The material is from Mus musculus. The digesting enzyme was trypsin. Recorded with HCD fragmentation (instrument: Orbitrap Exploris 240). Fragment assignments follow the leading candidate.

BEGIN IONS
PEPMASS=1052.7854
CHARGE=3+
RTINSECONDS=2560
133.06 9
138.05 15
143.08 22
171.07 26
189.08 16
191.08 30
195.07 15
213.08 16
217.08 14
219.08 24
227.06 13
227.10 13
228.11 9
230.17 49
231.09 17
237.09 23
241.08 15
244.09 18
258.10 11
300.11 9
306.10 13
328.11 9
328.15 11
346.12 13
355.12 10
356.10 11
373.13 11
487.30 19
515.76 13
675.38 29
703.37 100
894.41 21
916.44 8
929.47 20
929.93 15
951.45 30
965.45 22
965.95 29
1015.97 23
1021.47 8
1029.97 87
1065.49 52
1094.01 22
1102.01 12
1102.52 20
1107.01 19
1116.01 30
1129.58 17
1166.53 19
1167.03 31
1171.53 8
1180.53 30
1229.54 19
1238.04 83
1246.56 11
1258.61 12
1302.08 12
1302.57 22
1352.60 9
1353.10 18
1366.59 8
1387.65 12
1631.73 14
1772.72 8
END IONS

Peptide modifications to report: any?
Yes. Modification entry: a TMT 6/10/11-plex tag on K4.

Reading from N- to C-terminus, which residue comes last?
Serine, symbol S.

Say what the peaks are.
- 703.37: b4
- 1029.97: b16++
- 1238.04: b20++
- 1065.49: b17++
- 230.17: cleaved tag
- 1116.01: b18++
- 1180.53: b19++
- 965.95: b15++ isotope
- 675.38: a4
- 219.08: y2-H2O
- 237.09: y2
- 1302.57: b21++ isotope
- 965.45: b15++
- 143.08: AA internal
- 894.41: b13++
- 929.47: b6
- 1107.01: b18-H2O++
- 487.30: EK(+229.16) internal
- 1229.54: b20-NH3++
- 244.09: DQ internal
- 231.09: ET internal
- 1129.58: b8
- 213.08: ET-H2O internal
- 189.08: a2
- 929.93: b14++
- 1631.73: b12
- 217.08: b2
- 306.10: y3-H2O
- 227.10: PE internal
- 515.76: b7++
- 346.12: b3
- 1387.65: b10
- 1258.61: b9
- 1302.08: b21++
- 373.13: EDQ internal
- 258.10: QE internal
- 328.15: PET internal
- 355.12: EDQ-H2O internal
- 328.11: b3-H2O
- 1171.53: b19-H2O++
- 1021.47: b16-NH3++
- 1366.59: b22++

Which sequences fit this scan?
SEEK(+229.16)PETVEEEDRAAEATEDQETSMS - very strong, 99%

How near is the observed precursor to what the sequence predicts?
Against the calculated m/z of 1052.7998, the error is -13.7 ppm.

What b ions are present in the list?
b2, b3, b4, b6, b7, b8, b9, b10, b12, b13, b14, b15, b16, b17, b18, b19, b20, b21 and b22.